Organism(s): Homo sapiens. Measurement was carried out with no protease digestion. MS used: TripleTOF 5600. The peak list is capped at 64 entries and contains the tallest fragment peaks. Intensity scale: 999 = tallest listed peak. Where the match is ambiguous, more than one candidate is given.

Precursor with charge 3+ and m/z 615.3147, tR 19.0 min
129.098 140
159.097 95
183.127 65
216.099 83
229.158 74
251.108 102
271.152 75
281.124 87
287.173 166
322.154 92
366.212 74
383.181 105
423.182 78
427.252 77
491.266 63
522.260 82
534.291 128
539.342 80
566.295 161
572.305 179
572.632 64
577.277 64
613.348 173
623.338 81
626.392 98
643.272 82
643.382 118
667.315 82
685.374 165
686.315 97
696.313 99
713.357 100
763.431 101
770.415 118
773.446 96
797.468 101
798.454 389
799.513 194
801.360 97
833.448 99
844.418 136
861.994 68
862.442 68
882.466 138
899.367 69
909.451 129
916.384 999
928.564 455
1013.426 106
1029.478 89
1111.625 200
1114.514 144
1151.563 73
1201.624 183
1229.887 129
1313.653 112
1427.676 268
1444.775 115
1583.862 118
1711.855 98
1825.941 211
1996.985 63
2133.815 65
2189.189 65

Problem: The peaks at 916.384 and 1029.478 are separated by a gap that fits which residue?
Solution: gap=113.094; residue=leucine or isoleucine (L/I); residue mass=113.084

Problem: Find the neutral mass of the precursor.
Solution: Using (m/z − 1.00728) × 3, the mass is 1842.922 Da.

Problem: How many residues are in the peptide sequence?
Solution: Its length is 15 residues.

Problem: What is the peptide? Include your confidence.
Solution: NERNEASDLLERLRE, confident

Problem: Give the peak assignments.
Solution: 287.173 is y4++, 928.564 is y7 +LLE, 1201.624 is y10 +ASD, 1444.775 is y12 +NE, 534.291 is y13+++ +R, 643.272 is b5, 322.154 is b5++, 801.360 is b7 +AS, 916.384 is b8 +D, 1029.478 is b9 +L, 1427.676 is b12 +LER, 685.374 is y5-NH3, 797.468 is y6-H2O, 798.454 is y6-NH3, 1313.653 is y11-NH3, 1583.862 is y13-NH3, 1711.855 is y14-H2O, 383.181 is b3-NH3, 696.313 is b6-H2O, 899.367 is b8-NH3, 216.099 is a2, 271.152 is int RN